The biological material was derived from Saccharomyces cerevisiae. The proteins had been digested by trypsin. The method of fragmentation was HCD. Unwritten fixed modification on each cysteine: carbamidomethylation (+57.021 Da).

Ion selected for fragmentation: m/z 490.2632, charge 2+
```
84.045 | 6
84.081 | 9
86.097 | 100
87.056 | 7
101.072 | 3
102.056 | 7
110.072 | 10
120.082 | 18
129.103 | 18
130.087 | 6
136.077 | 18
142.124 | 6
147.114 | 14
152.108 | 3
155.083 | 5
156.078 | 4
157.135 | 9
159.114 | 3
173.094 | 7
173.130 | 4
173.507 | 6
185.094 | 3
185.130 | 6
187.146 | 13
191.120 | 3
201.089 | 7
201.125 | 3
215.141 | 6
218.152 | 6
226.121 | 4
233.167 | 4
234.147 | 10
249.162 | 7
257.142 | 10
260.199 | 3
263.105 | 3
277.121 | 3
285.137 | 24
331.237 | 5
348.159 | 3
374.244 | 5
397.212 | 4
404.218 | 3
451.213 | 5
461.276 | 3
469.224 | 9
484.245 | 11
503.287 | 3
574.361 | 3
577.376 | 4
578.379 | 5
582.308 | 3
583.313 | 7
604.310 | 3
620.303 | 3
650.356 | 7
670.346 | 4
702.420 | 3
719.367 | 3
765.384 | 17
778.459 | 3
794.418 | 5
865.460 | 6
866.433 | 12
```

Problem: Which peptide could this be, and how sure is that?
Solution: LTDFENLK [99%]

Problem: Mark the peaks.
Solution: {"86.097": "immonium L/I", "120.082": "immonium F", "129.103": "y1-H2O", "765.384": "y6", "147.114": "y1", "187.146": "a2", "866.433": "y7", "84.081": "immonium K-NH3", "650.356": "y5", "102.056": "immonium E", "87.056": "immonium N", "215.141": "b2", "130.087": "y1-NH3", "84.045": "immonium E-H2O", "374.244": "y3", "260.199": "y2", "503.287": "y4"}

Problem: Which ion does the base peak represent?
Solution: m/z 86.097 is immonium L/I: the immonium ion of leucine or isoleucine.

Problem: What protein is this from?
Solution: 1,3-beta-glucanosyltransferase GAS5 (GAS5, Q08193), residues 317 to 324.

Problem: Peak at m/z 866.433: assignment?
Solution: m/z 866.433 corresponds to y7, i.e. the last 7 residues (TDFENLK), charge 1+.

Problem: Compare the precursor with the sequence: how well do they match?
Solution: The expected m/z is 490.2584, making the error +9.8 ppm.